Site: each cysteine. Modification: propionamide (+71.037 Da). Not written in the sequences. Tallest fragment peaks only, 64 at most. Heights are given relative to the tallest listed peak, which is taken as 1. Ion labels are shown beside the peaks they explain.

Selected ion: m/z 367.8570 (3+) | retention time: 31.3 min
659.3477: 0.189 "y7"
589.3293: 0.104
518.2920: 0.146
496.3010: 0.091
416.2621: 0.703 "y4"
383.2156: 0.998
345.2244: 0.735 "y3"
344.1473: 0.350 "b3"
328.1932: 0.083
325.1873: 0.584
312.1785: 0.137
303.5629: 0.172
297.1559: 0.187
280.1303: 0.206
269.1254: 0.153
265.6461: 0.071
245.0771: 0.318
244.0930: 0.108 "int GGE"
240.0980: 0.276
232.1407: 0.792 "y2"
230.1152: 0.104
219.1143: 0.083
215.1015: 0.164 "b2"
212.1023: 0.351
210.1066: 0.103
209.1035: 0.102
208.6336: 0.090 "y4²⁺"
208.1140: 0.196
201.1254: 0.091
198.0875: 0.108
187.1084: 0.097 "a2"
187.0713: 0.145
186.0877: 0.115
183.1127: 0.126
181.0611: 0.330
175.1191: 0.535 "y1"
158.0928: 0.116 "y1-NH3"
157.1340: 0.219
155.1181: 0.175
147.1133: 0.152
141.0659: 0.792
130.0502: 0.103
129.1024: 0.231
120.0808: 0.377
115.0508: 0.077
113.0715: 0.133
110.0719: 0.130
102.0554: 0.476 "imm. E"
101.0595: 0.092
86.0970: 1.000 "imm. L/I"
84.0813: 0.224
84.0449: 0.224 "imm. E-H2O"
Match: VDEVGGEALGR [0.99]
Modifications: none; Molecular formula: C45H76N14O18; Matched intensity: 41%; Bonds covered: 7 of 10; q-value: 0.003; Neutral mass: 1100.549 Da; Order not shown by the fragments: V1-D2, G5-E7

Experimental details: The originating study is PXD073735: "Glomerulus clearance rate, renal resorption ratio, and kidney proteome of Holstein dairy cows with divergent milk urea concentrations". Sample source (organism): Bos taurus. Conditions of this sample: strain: German Holstein; material: kidney cortex and medulla; medium: total mixed ration, 15% crude protein. For digestion, trypsin was used. Instrument: Q Exactive HF.